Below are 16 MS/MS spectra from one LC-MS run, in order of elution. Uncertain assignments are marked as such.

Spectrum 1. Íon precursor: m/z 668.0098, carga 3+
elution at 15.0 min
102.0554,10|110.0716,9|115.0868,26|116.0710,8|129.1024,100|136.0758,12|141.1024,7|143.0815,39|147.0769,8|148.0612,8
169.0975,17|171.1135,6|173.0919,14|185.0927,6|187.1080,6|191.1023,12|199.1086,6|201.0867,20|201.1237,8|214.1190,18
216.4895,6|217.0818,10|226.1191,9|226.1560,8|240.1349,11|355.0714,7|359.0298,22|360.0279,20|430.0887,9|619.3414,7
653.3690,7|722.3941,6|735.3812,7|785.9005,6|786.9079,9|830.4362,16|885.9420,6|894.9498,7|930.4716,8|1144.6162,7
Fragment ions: {"immonium E": 102.0554, "a2": 115.0868, "b2": 143.0815, "y2-H2O": 173.0919, "y2": 191.1023, "b3": 214.1190, "y14^2": 722.3941, "y15^2": 786.9079, "y16^2": 830.4362, "y17-H2O^2": 885.9420, "y17^2": 894.9498, "y18^2": 930.4716, "y11": 1144.6162}
Leading candidate: AAAESEGNKPSADKVKEVTA
Estimated probability: 0.90
Other contenders: none found
Residues whose order the peaks leave open: G7-K9, P10-V18, T19-A20

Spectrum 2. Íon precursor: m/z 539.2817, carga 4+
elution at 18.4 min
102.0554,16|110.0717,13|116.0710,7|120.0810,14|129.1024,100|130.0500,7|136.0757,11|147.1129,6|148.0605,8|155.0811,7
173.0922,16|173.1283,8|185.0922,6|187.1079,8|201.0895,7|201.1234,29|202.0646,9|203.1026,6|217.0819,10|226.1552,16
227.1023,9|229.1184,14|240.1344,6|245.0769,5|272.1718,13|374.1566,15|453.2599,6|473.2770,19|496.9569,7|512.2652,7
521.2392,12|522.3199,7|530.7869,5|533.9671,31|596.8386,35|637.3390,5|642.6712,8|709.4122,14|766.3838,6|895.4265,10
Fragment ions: {"immonium E": 102.0554, "immonium H": 110.0717, "a2": 201.1234, "b2": 229.1184, "y2": 272.1718, "y8^2": 512.2652, "y4": 522.3199, "y5": 637.3390, "y17^3": 642.6712, "y6": 766.3838, "y7": 895.4265}
Leading candidate: VETDTGKTVTVKEEDIHPR
Estimated probability: 0.90
Other contenders: none found
Residues whose order the peaks leave open: V1-E2, T3-V11, I16-H17, P18-R19

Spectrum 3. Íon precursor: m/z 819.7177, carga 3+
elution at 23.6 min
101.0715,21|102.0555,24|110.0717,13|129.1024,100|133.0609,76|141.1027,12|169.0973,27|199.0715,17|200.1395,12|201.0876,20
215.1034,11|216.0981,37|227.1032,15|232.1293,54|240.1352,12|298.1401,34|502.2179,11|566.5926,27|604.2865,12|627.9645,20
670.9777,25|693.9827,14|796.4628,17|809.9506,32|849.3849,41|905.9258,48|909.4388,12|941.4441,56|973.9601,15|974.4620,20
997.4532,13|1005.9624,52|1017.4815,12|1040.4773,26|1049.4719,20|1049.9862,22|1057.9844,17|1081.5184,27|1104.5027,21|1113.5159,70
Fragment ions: {"immonium Q": 101.0715, "immonium E": 102.0555, "immonium H": 110.0717, "y1": 133.0609, "EA internal": 201.0876, "y2-NH3": 215.1034, "SQ internal": 216.0981, "y2": 232.1293, "b14^2": 849.3849, "b15^2": 905.9258, "b16^2": 941.4441, "b17-NH3^2": 997.4532, "b17^2": 1005.9624, "b18-H2O^2": 1040.4773, "b18^2": 1049.4719, "b19-H2O^2": 1104.5027, "b19^2": 1113.5159}
Leading candidate: KVQHEM(ox)EEAQERADIAESQVN
Estimated probability: 0.90
Other contenders: none found
Residues whose order the peaks leave open: K1-D14

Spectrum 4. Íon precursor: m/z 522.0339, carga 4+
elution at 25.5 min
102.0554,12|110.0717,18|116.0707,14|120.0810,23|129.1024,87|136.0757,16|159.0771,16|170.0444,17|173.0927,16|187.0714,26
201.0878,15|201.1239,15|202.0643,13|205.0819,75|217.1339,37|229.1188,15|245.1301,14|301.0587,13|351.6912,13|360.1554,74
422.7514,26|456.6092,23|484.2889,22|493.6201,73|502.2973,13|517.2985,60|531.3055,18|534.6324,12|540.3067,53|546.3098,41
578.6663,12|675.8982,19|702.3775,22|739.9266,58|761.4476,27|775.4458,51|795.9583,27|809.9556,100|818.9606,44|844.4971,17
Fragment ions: {"immonium E": 102.0554, "immonium F": 120.0810, "AS internal": 159.0771, "EA-CO internal": 173.0927, "y2-H2O": 187.0714, "EA internal": 201.0878, "y2": 205.0819, "PF-CO internal": 217.1339, "PF internal": 245.1301, "PFD internal": 360.1554, "b12^3": 493.6201, "b13^3": 517.2985, "b14^3": 546.3098, "b15^3": 578.6663, "b11^2": 675.8982, "b12^2": 739.9266, "b13^2": 775.4458, "b14-H2O^2": 809.9556, "b14^2": 818.9606}
Leading candidate: LRKPEKERIEAQASPFDA
Estimated probability: 0.90
Other contenders: none found
Residues whose order the peaks leave open: L1-A11, D17-A18

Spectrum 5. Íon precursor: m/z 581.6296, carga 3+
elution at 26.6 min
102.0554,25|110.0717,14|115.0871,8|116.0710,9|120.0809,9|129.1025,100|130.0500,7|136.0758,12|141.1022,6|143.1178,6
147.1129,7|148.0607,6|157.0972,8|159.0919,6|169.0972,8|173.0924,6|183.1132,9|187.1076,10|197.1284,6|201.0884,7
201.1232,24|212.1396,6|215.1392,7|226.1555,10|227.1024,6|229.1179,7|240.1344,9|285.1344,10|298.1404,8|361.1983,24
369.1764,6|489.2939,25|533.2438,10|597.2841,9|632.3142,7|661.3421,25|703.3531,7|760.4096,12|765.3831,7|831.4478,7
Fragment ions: {"a1": 102.0554, "y1-H2O": 129.1025, "y1": 147.1129, "immonium W": 159.0919, "a2": 201.1232, "b2": 229.1179, "EPA internal": 298.1404, "PAEA internal": 369.1764, "y3": 489.2939, "b5-H2O": 597.2841, "y5": 661.3421, "y6": 760.4096, "b7-H2O": 765.3831, "y7": 831.4478}
Leading candidate: EVKEEPAEAVGDWRK
Estimated probability: 0.90
Other contenders: none found
Residues whose order the peaks leave open: E1-V2, K3-E8, G11-D12, W13-R14

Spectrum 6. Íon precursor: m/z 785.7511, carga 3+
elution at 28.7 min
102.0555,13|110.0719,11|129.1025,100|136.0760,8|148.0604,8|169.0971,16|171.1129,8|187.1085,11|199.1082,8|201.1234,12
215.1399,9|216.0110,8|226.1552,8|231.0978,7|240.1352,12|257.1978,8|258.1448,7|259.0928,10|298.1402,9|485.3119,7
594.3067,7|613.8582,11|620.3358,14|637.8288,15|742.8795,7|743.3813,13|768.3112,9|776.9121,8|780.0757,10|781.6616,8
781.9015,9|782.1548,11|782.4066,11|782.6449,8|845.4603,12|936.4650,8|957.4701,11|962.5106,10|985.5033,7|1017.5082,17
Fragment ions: {"immonium E": 102.0555, "b2^2": 129.1025, "y1": 148.0604, "PA internal": 169.0971, "AV internal": 171.1129, "EE-CO internal": 231.0978, "KE-H2O internal": 240.1352, "b2": 257.1978, "KE internal": 258.1448, "EE internal": 259.0928, "EPA internal": 298.1402, "b4": 485.3119, "y10^2": 594.3067, "b11^2": 620.3358, "y13^2": 742.8795, "parent-NH3^3": 780.0757, "y6": 845.4603, "y17^2": 985.5033, "y8": 1017.5082}
Leading candidate: KKEVKEEPAEAVGDWRKNIE
Estimated probability: 0.90
Other contenders: none found
Residues whose order the peaks leave open: K5-E7, P8-E10, G13-D14, W15-I19

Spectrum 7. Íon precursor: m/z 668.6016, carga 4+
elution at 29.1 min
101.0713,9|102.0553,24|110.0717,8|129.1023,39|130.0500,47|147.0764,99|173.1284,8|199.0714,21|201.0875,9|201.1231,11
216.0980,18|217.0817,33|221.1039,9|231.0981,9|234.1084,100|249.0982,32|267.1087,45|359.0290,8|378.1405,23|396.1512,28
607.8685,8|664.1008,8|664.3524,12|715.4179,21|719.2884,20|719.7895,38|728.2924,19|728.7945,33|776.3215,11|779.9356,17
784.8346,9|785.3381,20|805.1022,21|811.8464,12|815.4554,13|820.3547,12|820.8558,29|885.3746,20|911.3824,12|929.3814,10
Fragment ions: {"immonium Q": 101.0713, "a1": 102.0553, "a2": 231.0981, "y10^2": 607.8685, "parent-H2O^4": 664.1008, "parent-H2O^4+i": 664.3524, "y12^2": 715.4179, "y13^2": 779.9356, "y21^3": 805.1022, "y14^2": 815.4554, "b8-H2O": 911.3824}
Leading candidate: EEAQERADIAESQVNKLRVKSRD
Estimated probability: 0.90
Other contenders: none found
Residues whose order the peaks leave open: A3-I9, S12-Q13, V14-D23

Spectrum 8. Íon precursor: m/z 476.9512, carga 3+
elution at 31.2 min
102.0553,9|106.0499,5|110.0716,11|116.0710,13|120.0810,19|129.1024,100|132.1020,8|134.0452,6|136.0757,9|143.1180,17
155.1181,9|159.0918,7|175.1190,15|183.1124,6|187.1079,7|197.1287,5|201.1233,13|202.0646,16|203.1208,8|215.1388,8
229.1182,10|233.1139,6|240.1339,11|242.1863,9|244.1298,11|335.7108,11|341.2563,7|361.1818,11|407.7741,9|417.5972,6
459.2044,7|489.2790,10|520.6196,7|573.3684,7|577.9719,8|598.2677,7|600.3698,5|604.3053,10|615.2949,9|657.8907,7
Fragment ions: {"immonium E": 102.0553, "y1": 134.0452, "y2": 233.1139, "b2-H2O": 240.1339, "y7^2": 407.7741, "b5-NH3": 598.2677, "b5": 615.2949}
Leading candidate: KEIEDLKIKVVD
Estimated probability: 0.90
Other contenders: none found
Residues whose order the peaks leave open: K1-D5, L6-V10

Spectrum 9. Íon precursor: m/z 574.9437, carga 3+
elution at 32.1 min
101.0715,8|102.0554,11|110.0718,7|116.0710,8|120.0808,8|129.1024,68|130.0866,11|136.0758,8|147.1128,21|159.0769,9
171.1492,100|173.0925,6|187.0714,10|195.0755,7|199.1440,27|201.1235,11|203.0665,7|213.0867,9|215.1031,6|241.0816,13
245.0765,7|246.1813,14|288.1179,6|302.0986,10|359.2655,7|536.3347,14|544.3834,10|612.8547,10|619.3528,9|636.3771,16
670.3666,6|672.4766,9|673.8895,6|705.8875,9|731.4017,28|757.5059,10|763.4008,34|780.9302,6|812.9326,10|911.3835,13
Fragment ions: {"a1": 102.0554, "y1": 116.0710, "immonium F": 120.0808, "b2-H2O": 241.0816, "a3": 288.1179, "y8": 911.3835}
Leading candidate: EEGRLLGGTKNDFCSP
Estimated probability: 0.60
Other contenders: something unlisted [0.40]

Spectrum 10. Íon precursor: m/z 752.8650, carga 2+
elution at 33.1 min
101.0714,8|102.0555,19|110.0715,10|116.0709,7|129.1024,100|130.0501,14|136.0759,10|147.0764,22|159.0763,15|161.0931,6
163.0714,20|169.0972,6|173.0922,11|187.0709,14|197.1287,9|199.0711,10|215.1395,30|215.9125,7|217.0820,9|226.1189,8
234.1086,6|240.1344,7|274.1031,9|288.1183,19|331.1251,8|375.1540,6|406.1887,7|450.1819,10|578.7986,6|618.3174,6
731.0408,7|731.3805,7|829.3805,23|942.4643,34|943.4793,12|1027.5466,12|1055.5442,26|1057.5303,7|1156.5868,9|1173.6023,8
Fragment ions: {"immonium Q": 101.0714, "immonium E": 102.0555, "y2": 163.0714, "y3-H2O": 274.1031, "TGE internal": 288.1183, "y4-H2O": 331.1251, "b7-H2O^2": 406.1887, "y5": 450.1819, "b10^2": 578.7986, "b7": 829.3805, "b8": 942.4643, "a9": 1027.5466, "b9": 1055.5442, "b10": 1156.5868}
Leading candidate: DRENQSVLITGESG
Estimated probability: 0.90
Other contenders: none found
Residues whose order the peaks leave open: D1-V7, G11-E12, S13-G14

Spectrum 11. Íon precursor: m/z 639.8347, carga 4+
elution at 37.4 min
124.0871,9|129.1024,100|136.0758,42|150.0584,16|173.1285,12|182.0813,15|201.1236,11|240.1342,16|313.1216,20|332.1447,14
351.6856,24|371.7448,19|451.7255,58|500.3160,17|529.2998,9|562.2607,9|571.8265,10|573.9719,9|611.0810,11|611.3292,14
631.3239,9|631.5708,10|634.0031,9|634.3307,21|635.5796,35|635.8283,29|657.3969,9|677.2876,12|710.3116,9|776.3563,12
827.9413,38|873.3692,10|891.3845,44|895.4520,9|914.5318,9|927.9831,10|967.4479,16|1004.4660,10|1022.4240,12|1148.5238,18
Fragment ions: {"y6^2": 351.6856, "y8^2": 451.7255, "parent-NH3^4": 635.5796, "parent-NH3^4+i": 635.8283, "b14^2": 827.9413, "b16^2": 927.9831}
Leading candidate: KLESRVRELEAEVDAEQRRGAD
Estimated probability: 0.60
Other contenders: something unlisted [0.40]

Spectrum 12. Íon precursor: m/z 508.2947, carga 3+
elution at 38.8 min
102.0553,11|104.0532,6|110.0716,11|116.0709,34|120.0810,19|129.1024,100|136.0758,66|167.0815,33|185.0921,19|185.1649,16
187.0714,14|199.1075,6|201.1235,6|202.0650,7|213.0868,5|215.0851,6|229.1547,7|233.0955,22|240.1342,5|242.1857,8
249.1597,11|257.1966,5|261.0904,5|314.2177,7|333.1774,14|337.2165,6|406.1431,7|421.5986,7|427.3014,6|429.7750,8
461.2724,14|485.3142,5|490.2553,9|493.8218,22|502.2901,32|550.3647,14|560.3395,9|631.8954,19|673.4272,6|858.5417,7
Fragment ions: {"a1": 102.0553, "immonium M": 104.0532, "immonium Y": 136.0758, "y2-H2O": 187.0714, "a2": 233.0955, "LK internal": 242.1857, "KK internal": 257.1966, "b2": 261.0904, "KGK internal": 314.2177, "y3": 333.1774, "y6^2": 337.2165, "b3-H2O": 406.1431, "y11^3": 421.5986, "LKGK internal": 427.3014, "y8^2": 429.7750, "y4": 461.2724, "y9-NH3^2": 485.3142, "y9^2": 493.8218, "parent-H2O^3": 502.2901, "y10^2": 550.3647, "y5": 560.3395, "y11^2": 631.8954, "y6": 673.4272, "y8": 858.5417}
Leading candidate: EMYLKGKLVKKEG
Estimated probability: 0.99
Other contenders: none found
Residues whose order the peaks leave open: E1-M2, G6-K7, K11-G13

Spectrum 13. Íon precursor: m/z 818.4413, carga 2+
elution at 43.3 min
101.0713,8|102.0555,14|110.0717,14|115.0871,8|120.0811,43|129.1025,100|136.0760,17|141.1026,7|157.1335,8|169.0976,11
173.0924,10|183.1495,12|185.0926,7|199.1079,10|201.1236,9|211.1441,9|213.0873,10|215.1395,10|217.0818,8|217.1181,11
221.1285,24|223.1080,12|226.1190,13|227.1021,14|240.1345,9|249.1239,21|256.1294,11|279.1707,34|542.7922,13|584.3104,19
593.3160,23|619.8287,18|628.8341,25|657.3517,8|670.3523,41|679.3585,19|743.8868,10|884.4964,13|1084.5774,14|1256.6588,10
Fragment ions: {"immonium E": 102.0555, "immonium F": 120.0811, "TA internal": 173.0924, "LT internal": 215.1395, "TD internal": 217.0818, "TF-CO internal": 221.1285, "b3-NH3": 240.1345, "TF internal": 249.1239, "y2": 279.1707, "b11^2": 542.7922, "b12-H2O^2": 584.3104, "b12^2": 593.3160, "b13-H2O^2": 619.8287, "b13^2": 628.8341, "b14-H2O^2": 670.3523, "b14^2": 679.3585, "b15-H2O^2": 743.8868, "b9": 884.4964, "b11": 1084.5774, "b13": 1256.6588}
Leading candidate: KAGARALTDAETATFL
Estimated probability: 0.90
Other contenders: none found
Residues whose order the peaks leave open: K1-D9, A10-E11, F15-L16

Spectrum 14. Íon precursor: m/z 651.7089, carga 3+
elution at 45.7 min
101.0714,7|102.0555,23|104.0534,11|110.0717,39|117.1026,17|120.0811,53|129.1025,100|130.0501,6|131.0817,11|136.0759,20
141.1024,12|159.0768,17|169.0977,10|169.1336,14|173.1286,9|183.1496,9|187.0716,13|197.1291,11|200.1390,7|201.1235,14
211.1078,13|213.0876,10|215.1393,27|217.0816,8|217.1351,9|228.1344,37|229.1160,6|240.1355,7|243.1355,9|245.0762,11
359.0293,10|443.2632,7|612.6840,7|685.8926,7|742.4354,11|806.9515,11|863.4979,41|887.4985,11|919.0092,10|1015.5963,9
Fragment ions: {"immonium Q": 101.0714, "immonium E": 102.0555, "a2": 200.1390, "b2-NH3": 211.1078, "b2": 228.1344, "y12^2": 685.8926, "y13^2": 742.4354, "y14^2": 806.9515, "y15^2": 863.4979, "y8": 887.4985, "y16-NH3^2": 919.0092, "y9": 1015.5963}
Leading candidate: VQLELNQIKGEVDRKLA
Estimated probability: 0.90
Other contenders: none found
Residues whose order the peaks leave open: V1-Q2, N6-I8, G10-A17

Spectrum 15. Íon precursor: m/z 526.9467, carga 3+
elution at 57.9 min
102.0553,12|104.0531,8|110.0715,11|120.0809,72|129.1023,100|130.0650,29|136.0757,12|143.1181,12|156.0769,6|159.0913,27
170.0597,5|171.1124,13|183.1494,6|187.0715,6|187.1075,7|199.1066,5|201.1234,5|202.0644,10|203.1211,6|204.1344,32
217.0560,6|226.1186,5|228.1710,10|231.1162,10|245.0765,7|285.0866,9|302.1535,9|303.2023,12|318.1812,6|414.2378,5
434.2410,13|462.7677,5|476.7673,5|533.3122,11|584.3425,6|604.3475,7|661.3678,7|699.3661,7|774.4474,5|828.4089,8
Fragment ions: {"immonium E": 102.0553, "immonium M": 104.0531, "immonium F": 120.0809, "y2-NH3": 187.1075, "b4-NH3^2": 199.1066, "y2": 204.1344, "AVM internal": 302.1535, "y3": 303.2023, "FAV internal": 318.1812, "b4": 414.2378, "y4": 434.2410, "y5": 533.3122, "b6": 584.3425, "y6": 604.3475, "b7": 699.3661, "b8": 828.4089}
Leading candidate: DGKIGIDEFAVMVKG
Estimated probability: 0.99
Other contenders: none found
Residues whose order the peaks leave open: D1-I4, G5-I6, K14-G15

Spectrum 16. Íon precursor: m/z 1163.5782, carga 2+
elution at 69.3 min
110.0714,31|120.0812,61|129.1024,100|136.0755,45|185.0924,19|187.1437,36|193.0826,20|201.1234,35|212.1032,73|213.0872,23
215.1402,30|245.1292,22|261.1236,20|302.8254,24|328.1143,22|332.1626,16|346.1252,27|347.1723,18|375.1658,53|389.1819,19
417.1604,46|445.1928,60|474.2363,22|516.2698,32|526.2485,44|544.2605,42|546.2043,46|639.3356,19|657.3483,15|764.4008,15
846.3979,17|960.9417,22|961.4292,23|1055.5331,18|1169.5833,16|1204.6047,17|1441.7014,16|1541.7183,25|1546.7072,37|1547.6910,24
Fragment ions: {"immonium H": 110.0714, "immonium F": 120.0812, "a2": 187.1437, "b2": 215.1402, "MTV internal": 332.1626, "y4-H2O": 389.1819, "b4": 445.1928, "a5": 516.2698, "b5-H2O": 526.2485, "b5": 544.2605, "b6-H2O": 639.3356, "b6": 657.3483, "y7": 764.4008, "y10": 1055.5331, "y11": 1169.5833, "y15": 1541.7183}
Leading candidate: TLDDVIQTGVDNPGHPFIMTVG
Estimated probability: 0.90
Other contenders: none found
Residues whose order the peaks leave open: T1-L2, T8-D11, P13-H15, P16-G22

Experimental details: The biological source of the sample is Siniperca chuatsi. The study profiles the peptidome of Chouguiyu, a traditional fermented mandarin fish, after 0, 4 and 8 days of fermentation, with three samples per time point. It aims to identify ACE inhibitory peptides, their precursor proteins, and the microbes whose proteases may form them. Fish homogenised in 0.01 M HCl, ethanol precipitation of protein, desalting, lyophilisation, Oasis HLB and MCX cleanup; Easy-nLC 1200 C18 90 min gradient, Q Exactive HF-X positive mode, m/z 350-1500, data-dependent top-20 MS/MS. The experiment did not involve protease digestion of the sample. Tandem mass spectra were obtained by HCD.